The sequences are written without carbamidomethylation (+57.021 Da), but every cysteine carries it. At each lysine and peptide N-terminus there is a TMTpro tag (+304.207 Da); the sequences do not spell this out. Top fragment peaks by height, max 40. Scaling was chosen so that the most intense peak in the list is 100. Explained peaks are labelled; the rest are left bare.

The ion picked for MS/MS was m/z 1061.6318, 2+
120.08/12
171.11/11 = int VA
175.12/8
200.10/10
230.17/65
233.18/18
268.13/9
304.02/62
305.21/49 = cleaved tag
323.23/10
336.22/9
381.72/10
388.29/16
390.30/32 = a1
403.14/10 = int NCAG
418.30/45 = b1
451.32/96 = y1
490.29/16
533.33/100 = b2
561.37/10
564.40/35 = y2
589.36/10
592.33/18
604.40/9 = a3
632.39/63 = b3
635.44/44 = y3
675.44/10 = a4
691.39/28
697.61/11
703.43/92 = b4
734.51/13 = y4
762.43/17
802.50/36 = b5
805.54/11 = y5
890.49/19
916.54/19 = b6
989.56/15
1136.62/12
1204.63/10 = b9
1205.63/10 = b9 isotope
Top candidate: IDVAVNCAGIAVAIK (secure)
Mods: only the fixed ones; Calculated mass: 2121.2477 Da; Precursor mass error: +0.6 ppm; From protein: 3-hydroxyacyl-CoA dehydrogenase type-2 (Hsd17b10, O70351); Protein's organism: Rattus norvegicus; Precursor neutral mass: 2121.249 Da; Order not fixed by the main ion series: C7-G9

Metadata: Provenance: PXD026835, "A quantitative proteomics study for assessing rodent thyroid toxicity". organism=Rattus norvegicus. Conditions of this sample: strain: Wistar (RjHan:WI), male; material: liver; fraction: 1. Digestion: trypsin. Mass spectrometer Q Exactive HF, fragmentation HCD.